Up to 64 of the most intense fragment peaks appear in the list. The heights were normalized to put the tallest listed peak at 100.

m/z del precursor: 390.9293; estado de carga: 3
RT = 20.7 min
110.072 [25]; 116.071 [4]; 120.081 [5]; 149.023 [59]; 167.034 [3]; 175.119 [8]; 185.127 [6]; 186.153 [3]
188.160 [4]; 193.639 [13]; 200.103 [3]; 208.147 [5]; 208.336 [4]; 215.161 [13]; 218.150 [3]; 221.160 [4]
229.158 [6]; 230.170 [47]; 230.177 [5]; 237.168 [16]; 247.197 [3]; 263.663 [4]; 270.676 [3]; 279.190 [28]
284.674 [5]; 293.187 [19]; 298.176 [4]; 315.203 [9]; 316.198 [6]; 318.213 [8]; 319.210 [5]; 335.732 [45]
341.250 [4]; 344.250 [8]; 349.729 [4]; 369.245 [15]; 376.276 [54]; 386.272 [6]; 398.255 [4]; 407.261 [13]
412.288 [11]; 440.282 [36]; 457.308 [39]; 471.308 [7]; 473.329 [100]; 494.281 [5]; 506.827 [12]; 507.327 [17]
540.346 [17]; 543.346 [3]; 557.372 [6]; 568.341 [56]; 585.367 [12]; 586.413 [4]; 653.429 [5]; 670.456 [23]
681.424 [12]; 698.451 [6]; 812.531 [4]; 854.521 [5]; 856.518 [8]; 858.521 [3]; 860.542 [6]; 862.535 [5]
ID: [TMT6plex]-ARAVAPK[TMT6plex] (confidence 55%); [TMT6plex]-RAAAVPK[TMT6plex] (confidence 5%)
Measured neutral mass: 1169.766 Da
Assignments (best match): 229.158 is b2^2; 230.170 is whole tag; 237.168 is y2^2; 349.729 is b5^2; 376.276 is y1; 398.255 is b6^2; 440.282 is b2-17; 457.308 is b2; 473.329 is y2; 670.456 is a5; 681.424 is b5-17; 698.451 is b5

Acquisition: Taxon: Homo sapiens. Recorded for this sample: run type: fraction series; material: cells; fraction: 7. The enzyme used for digestion was trypsin. Instrument used: Q Exactive HF. Fragmentation used: HCD.